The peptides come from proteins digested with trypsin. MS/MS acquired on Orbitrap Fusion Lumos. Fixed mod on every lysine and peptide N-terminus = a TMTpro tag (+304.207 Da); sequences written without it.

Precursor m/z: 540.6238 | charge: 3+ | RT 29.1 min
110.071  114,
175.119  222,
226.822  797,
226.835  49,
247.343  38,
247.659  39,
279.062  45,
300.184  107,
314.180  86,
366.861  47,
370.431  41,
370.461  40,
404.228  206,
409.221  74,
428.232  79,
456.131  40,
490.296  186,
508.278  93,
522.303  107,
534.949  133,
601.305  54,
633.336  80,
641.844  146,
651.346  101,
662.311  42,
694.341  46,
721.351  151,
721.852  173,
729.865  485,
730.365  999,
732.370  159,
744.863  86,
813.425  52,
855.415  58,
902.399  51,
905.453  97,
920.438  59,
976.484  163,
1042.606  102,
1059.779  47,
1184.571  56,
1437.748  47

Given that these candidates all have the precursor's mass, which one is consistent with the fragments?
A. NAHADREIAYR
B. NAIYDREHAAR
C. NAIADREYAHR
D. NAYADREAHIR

Result: A, NAHADREIAYR.

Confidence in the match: 0.99
Assignments: 110.071 [imm(H)] | 175.119 [y1] | 314.180 [b3^2] | 404.228 [y6^2] | 409.221 [y3] | 490.296 [b2] | 522.303 [y4] | 534.949 [p-NH3^3] | 601.305 [y10^2] | 633.336 [y5-H2O] | 641.844 [b9^2] | 651.346 [y5] | 813.425 [b5] | 905.453 [y7-NH3] | 976.484 [y8-NH3] | 1184.571 [y10-NH3]